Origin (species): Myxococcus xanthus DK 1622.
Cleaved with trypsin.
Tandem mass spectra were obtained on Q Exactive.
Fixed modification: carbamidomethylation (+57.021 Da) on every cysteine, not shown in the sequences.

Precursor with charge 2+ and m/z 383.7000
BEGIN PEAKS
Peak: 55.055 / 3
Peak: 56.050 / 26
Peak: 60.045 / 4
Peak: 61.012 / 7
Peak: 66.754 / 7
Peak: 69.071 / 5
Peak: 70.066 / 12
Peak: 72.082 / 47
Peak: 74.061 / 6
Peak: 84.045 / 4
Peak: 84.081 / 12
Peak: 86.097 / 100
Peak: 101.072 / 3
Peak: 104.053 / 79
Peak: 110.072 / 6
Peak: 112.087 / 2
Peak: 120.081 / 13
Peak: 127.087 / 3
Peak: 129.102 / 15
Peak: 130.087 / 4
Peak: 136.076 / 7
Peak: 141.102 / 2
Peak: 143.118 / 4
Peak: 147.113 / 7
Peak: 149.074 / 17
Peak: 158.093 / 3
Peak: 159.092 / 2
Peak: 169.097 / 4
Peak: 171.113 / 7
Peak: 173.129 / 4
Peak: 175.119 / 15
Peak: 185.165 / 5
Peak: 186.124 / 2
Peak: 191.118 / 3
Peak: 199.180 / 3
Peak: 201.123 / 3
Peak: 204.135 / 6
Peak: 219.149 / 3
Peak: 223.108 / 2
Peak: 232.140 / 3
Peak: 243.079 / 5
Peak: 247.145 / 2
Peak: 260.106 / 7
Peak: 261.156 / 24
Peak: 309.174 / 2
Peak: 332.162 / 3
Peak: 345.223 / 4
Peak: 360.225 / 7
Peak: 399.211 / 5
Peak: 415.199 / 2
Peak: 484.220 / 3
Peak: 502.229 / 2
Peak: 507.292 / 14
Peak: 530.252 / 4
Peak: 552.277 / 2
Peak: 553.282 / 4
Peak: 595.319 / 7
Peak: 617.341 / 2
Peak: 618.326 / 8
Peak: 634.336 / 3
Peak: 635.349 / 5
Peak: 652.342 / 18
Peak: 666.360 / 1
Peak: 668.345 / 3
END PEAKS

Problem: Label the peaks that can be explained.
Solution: 147.113 (y1); 204.135 (y2); 261.156 (y3); 360.225 (y4); 507.292 (y5); 635.349 (y6); 260.106 (b2); 129.102 (y1-18); 130.087 (y1-17); 186.124 (y2-18); 618.326 (y6-17); 243.079 (b2-17); 72.082 (Imm-V); 84.045 (Imm-Q-17); 84.081 (Imm-K-17); 101.072 (Imm-Q); 104.053 (Imm-M); 120.081 (Imm-F)

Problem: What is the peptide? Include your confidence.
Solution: MQFVGGK (99%)

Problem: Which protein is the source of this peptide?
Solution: HAD-superfamily subfamily IB hydrolase, TIGR01490 (MXAN_1530, Q1DC41), residues 139 to 145.

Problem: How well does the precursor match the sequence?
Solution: The deviation from the calculated m/z of 383.6994 is +1.4 ppm.

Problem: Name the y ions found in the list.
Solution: y1, y2, y3, y4, y5 and y6.

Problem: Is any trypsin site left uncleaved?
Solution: No site was missed.